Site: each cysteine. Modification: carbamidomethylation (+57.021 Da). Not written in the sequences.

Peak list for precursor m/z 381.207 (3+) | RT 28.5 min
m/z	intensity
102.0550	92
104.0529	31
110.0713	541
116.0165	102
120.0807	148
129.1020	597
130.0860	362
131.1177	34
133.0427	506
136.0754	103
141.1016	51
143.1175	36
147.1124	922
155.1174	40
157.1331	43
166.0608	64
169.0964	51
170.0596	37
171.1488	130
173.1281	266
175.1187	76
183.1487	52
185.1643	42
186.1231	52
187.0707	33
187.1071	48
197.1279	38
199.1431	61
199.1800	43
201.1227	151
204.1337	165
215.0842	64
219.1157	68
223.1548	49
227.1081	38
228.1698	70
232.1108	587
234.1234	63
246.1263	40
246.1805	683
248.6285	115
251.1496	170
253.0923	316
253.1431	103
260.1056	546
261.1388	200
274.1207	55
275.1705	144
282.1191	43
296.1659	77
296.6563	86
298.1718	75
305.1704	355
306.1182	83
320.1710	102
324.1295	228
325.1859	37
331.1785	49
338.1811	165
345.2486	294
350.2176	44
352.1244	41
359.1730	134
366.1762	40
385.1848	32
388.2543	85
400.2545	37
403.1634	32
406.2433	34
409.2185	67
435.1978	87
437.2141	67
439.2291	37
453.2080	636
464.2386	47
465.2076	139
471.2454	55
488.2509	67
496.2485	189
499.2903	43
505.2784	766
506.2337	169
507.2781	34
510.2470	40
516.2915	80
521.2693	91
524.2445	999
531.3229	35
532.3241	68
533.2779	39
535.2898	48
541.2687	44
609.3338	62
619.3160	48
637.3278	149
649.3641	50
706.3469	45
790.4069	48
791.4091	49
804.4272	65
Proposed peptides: {"SLHDAICVVK": "near certain, 99%"}
Modified residues: only the fixed ones
Molecular formula: C49H84N14O15S
Calculated mass: 1140.5961 Da
Explained intensity: 72%
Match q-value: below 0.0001
Peak annotations: Imm-H (110.0713); y1-18 (129.1020); y1-17 (130.0860); Imm-C(cam) (133.0427); y1 (147.1124); int(VV-28) (171.1488); y3^2 (173.1281); int(DA) (187.0707); int(VV) (199.1431); b2 (201.1227); int(LH-28) (223.1548); b4^2 (227.1081); y2-18 (228.1698); int(CV-28) (232.1108); int(IC-28) (246.1263); y2 (246.1805); int(LH) (251.1496); int(HD) (253.0923); y4^2 (253.1431); int(CV) (260.1056); int(IC) (274.1207); b3-18 (320.1710); int(HDA) (324.1295); b3 (338.1811); y3 (345.2486); int(CVV) (359.1730); int(LHD) (366.1762); b4-18 (435.1978); int(LHDA) (437.2141); b4 (453.2080); y8^2 (471.2454); y4-17 (488.2509); a5 (496.2485); y4 (505.2784); b5-18 (506.2337); b5 (524.2445); a6 (609.3338); b6-18 (619.3160); b6 (637.3278); y7 (804.4272)

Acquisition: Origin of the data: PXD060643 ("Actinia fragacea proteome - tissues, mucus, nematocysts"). Sampled organism(s): Actinia fragacea. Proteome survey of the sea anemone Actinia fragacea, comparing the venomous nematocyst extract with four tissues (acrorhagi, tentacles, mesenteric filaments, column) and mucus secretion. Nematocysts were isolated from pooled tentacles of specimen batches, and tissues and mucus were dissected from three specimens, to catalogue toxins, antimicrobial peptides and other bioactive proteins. Sample details: material: nematocysts; extract: SDT buffer protein extract, trypsin digest. For digestion, trypsin was used. Spectra from Q Exactive HF.